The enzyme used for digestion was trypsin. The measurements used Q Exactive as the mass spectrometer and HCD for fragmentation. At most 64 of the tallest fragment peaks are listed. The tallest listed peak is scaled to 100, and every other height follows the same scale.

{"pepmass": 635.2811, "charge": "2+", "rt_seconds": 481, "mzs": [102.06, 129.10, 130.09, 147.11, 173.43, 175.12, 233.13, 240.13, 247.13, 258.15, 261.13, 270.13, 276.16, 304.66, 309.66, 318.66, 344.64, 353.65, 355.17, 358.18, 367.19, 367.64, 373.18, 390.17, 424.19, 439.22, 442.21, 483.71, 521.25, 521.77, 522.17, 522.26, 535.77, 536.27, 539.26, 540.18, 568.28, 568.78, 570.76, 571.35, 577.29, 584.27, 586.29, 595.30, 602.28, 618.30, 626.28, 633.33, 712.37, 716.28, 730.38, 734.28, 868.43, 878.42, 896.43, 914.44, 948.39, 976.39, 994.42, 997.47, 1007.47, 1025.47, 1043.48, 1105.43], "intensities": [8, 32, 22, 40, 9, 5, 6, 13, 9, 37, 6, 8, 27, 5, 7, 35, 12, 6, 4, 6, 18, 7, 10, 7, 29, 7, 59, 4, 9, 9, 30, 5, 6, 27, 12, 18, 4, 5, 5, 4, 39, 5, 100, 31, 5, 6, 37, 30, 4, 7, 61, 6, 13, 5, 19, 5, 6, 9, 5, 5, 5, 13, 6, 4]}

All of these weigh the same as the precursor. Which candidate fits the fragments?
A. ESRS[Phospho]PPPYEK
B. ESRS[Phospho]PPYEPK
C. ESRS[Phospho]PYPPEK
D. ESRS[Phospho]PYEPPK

A: ESRS[Phospho]PPPYEK.

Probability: 0.99
Fragment annotation:
| m/z | ion |
|---|---|
| 102.06 | a1 |
| 129.10 | y1-H2O |
| 130.09 | y1-NH3 |
| 147.11 | y1 |
| 233.13 | internal PY-CO |
| 258.15 | y2-H2O |
| 261.13 | internal PY |
| 270.13 | b5-H3PO4^2+ |
| 276.16 | y2 |
| 318.66 | b6-H3PO4^2+ |
| 355.17 | b3-H2O |
| 358.18 | internal PPY |
| 367.19 | b7-H3PO4^2+ |
| 367.64 | b6^2+ |
| 373.18 | b3 |
| 390.17 | internal PYE |
| 439.22 | y3 |
| 442.21 | b4-H3PO4 |
| 521.77 | y9-H3PO4^2+ |
| 522.17 | b4-H2O |
| 536.27 | y4 |
| 539.26 | b5-H3PO4 |
| 540.18 | b4 |
| 570.76 | y9^2+ |
| 584.27 | internal PPPYE |
| 586.29 | parent-H3PO4^2+ |
| 626.28 | parent-H2O^2+ |
| 633.33 | y5 |
| 712.37 | y6-H2O |
| 716.28 | b6-H2O |
| 730.38 | y6 |
| 734.28 | b6 |
| 896.43 | b8-H3PO4 |
| 976.39 | b8-H2O |
| 1025.47 | b9-H3PO4 |
| 1105.43 | b9-H2O |